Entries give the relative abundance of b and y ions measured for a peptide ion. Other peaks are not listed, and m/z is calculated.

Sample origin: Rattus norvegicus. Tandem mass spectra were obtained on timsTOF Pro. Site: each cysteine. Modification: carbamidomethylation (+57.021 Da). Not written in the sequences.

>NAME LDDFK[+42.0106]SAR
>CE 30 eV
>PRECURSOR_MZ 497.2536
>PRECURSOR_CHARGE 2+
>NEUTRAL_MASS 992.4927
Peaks
m/z 229.118 (4) = b2,
m/z 344.145 (6) = b3,
m/z 491.214 (9) = b4,
m/z 503.294 (39) = y4,
m/z 650.362 (59) = y5,
m/z 748.351 (4) = b6,
m/z 765.389 (31) = y6,
m/z 880.416 (100) = y7

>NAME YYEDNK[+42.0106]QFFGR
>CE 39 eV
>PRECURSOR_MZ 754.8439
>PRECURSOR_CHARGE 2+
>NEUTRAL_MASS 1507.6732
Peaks
m/z 232.140 (39) = y2,
m/z 327.134 (71) = b2,
m/z 379.209 (74) = y3,
m/z 456.177 (43) = b3,
m/z 526.277 (82) = y4,
m/z 571.203 (22) = b4,
m/z 654.336 (78) = y5,
m/z 685.246 (21) = b5,
m/z 824.441 (59) = y6,
m/z 855.352 (8) = b6,
m/z 938.484 (34) = y7,
m/z 983.411 (24) = b7,
m/z 1053.511 (63) = y8,
m/z 1130.479 (29) = b8,
m/z 1182.554 (100) = y9,
m/z 1277.547 (3) = b9,
m/z 1345.617 (16) = y10

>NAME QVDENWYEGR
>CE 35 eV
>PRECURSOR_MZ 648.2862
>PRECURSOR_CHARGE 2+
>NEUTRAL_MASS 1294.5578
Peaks
m/z 232.140 (37) = y2,
m/z 361.183 (87) = y3,
m/z 524.246 (100) = y4,
m/z 586.247 (21) = b5,
m/z 710.326 (62) = y5,
m/z 772.326 (13) = b6,
m/z 824.369 (42) = y6,
m/z 935.389 (30) = b7,
m/z 953.411 (22) = y7,
m/z 1064.432 (23) = b8,
m/z 1068.438 (54) = y8,
m/z 1121.453 (5) = b9,
m/z 1167.506 (13) = y9